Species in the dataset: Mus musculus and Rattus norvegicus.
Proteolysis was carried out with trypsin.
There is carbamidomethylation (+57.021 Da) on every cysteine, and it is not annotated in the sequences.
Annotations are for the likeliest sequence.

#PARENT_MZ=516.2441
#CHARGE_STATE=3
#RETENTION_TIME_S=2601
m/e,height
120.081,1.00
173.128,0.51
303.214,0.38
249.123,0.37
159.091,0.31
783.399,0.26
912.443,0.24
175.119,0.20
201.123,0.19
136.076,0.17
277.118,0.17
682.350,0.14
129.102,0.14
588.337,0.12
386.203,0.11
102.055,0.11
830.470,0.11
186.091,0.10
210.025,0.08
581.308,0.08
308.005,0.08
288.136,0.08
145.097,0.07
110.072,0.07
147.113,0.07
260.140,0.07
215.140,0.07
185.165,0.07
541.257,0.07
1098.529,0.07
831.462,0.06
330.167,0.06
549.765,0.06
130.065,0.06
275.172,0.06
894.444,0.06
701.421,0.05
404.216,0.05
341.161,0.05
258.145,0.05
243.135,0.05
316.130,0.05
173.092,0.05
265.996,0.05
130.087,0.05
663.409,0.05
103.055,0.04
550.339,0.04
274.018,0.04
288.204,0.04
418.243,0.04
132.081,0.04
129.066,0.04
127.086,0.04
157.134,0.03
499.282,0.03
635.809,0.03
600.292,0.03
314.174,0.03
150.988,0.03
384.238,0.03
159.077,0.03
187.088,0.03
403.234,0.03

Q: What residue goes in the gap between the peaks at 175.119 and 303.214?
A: For a gap of 128.095, the match is lysine (K), with residue mass 128.095.

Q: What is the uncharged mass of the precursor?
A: A neutral mass of 1545.710 Da follows from (m/z − 1.00728) × 3.

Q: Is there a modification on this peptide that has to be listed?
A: None to report.

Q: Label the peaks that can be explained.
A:
- 102.06: imm E
- 120.08: imm F
- 136.08: imm Y
- 145.10: internal AT-CO
- 159.09: imm W
- 173.09: internal AT
- 175.12: y1
- 249.12: a2
- 260.14: internal TW-CO
- 277.12: b2
- 288.14: internal TW
- 303.21: y2
- 316.13: internal WE
- 418.24: y3
- 541.26: y8-NH3++
- 549.77: y8++
- 581.31: y4
- 600.29: y9++
- 635.81: y10++
- 682.35: y5
- 783.40: y6
- 894.44: y7-H2O
- 912.44: y7
- 1098.53: y8

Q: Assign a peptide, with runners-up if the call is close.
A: FEATWETTYDKR, 99%